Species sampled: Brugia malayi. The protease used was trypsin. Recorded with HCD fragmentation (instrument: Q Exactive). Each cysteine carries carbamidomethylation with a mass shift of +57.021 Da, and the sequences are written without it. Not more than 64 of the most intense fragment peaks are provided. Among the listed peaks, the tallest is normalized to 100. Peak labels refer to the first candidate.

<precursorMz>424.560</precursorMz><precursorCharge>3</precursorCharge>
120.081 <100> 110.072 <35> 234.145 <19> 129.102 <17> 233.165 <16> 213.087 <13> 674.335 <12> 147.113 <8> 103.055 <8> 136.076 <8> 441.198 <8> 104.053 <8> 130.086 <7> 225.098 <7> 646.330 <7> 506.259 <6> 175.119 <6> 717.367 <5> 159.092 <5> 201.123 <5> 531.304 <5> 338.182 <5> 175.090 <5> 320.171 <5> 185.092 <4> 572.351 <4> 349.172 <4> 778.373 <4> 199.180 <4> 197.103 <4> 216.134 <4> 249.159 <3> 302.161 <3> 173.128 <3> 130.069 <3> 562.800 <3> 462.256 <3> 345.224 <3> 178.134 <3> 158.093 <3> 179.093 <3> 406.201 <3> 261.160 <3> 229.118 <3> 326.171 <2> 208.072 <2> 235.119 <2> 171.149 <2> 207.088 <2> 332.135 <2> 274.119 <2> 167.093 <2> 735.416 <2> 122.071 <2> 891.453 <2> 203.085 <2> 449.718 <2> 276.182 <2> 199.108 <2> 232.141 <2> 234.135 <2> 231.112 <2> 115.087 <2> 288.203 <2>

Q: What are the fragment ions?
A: 147.113 y1; 234.145 y2; 349.172 y3; 175.090 y3++; 462.256 y4; 674.335 y6; 406.201 y7++; 449.718 y8++; 506.259 y9++; 562.800 y10++; 261.160 b2; 129.102 y1-H2O; 130.086 y1-NH3; 216.134 y2-H2O; 233.165 a2; 173.128 internal-LS-CO; 185.092 internal-PD-CO; 197.103 internal-SH-CO; 201.123 internal-LS; 207.088 internal-SH-H2O; 213.087 internal-PD; 225.098 internal-SH; 229.118 internal-DI; 235.119 internal-HP; 320.171 internal-LSH-H2O; 326.171 internal-PDI; 338.182 internal-LSH; 441.198 internal-PDID; 110.072 H immonium; 120.081 F immonium

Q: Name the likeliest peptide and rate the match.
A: FLLSHPDIDSK
P(correct): 99%
Also possible: none
Likely interfering peptide: MADWLGR (2+), giving 175.119 y1; 203.085 b2; 232.141 y2; 345.224 y3; 531.304 y4; 646.330 y5; 717.367 y6